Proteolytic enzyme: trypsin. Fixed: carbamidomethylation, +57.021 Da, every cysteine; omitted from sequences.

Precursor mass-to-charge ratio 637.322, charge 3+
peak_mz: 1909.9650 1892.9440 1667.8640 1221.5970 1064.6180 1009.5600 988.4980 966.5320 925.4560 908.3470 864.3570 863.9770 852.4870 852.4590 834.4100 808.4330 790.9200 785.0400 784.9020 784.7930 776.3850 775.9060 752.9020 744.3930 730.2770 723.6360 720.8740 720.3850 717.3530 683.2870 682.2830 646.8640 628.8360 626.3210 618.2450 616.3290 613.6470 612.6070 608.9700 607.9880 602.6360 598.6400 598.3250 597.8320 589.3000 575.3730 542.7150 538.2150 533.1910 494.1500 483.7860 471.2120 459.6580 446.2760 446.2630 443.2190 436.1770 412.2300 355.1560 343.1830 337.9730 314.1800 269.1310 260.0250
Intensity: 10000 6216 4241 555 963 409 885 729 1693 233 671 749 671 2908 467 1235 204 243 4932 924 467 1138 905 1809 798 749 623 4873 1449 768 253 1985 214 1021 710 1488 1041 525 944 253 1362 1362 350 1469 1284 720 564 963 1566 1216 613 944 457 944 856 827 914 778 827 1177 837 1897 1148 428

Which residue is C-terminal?
The residue is arginine (R).

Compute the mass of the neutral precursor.
The value is 1908.944 Da, the product of (m/z − 1.00728) and 3.

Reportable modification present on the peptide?
Reportable modification: yes; oxidation on M6.

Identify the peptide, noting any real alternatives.
1) AGNVEM[Oxidation]VEVIYDKLTGR (confident, 99%)

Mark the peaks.
y4 446.2760, y7 852.4590, y9 1064.6180, y11++ 646.8640, y12++ 720.3850, y13++ 784.9020, y14 1667.8640, y16+++ 613.6470, b5 471.2120, b6 618.2450, b11 1221.5970, y13-CH4SO++ 752.9020, y13-H2O++ 775.9060, y13-NH3++ 776.3850, precursor 1909.9650